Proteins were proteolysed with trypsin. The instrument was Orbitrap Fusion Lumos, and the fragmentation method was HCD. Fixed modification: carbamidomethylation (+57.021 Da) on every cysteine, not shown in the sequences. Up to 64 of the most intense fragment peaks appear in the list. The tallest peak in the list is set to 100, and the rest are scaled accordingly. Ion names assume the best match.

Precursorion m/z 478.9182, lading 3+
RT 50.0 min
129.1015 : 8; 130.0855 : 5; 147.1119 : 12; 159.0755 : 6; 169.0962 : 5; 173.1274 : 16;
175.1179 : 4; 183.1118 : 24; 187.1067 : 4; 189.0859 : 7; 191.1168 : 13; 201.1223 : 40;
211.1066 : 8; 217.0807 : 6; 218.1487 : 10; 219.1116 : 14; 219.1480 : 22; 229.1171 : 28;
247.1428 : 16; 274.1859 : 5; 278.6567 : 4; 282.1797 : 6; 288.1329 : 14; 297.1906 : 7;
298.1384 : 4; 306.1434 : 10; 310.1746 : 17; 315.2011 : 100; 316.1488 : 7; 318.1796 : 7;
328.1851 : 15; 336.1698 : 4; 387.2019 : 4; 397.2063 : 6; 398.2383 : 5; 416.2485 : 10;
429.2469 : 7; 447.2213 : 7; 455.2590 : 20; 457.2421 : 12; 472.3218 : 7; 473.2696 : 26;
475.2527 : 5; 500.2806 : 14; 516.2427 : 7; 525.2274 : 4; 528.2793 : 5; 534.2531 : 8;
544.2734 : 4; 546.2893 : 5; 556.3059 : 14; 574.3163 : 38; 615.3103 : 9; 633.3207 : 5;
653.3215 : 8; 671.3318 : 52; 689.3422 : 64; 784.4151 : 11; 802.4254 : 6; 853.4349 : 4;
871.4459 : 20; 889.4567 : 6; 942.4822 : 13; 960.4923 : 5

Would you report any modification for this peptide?
None.

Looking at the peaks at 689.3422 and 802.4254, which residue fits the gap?
Observed 113.0832, residue mass 113.0841, matched to leucine or isoleucine (L/I).

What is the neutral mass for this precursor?
Subtract 1.00728 from the m/z and multiply the result by 3: 1433.733 Da.

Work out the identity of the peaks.
129.1015 = y1-H2O, 130.0855 = y1-NH3, 147.1119 = y1, 159.0755 = internal AS, 169.0962 = internal PA, 189.0859 = internal DT-CO, 191.1168 = internal FA-CO, 201.1223 = a2, 211.1066 = b2-H2O, 217.0807 = internal DT, 218.1487 = y2, 219.1116 = internal FA, 219.1480 = internal VF-CO, 229.1171 = b2, 247.1428 = internal VF, 278.6567 = y6-H2O²⁺, 288.1329 = internal FAS-H2O, 297.1906 = y3-H2O, 298.1384 = internal SID-H2O, 306.1434 = internal FAS, 310.1746 = b3-H2O, 315.2011 = y3, 316.1488 = internal SID, 318.1796 = internal VFA, 328.1851 = b3, 336.1698 = y7-H2O²⁺, 398.2383 = y4-H2O, 416.2485 = y4, 455.2590 = y5-H2O, 457.2421 = b4-H2O, 473.2696 = y5, 475.2527 = b4, 528.2793 = b5-H2O, 546.2893 = b5, 556.3059 = y6-H2O, 574.3163 = y6, 615.3103 = b6-H2O, 633.3207 = b6, 671.3318 = y7-H2O, 689.3422 = y7, 784.4151 = y8-H2O, 802.4254 = y8, 871.4459 = y9-H2O, 889.4567 = y9, 942.4822 = y10-H2O, 960.4923 = y10

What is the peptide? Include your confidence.
EVVFASIDTGTPAK, 0.99

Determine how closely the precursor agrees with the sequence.
Referenced to the computed m/z of 478.9207, the error is -5.2 ppm.

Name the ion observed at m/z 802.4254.
m/z 802.4254 is labelled y8, which refers to the last 8 residues (IDTGTPAK), charge 1+.

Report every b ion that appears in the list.
b2, b3, b4, b5 and b6.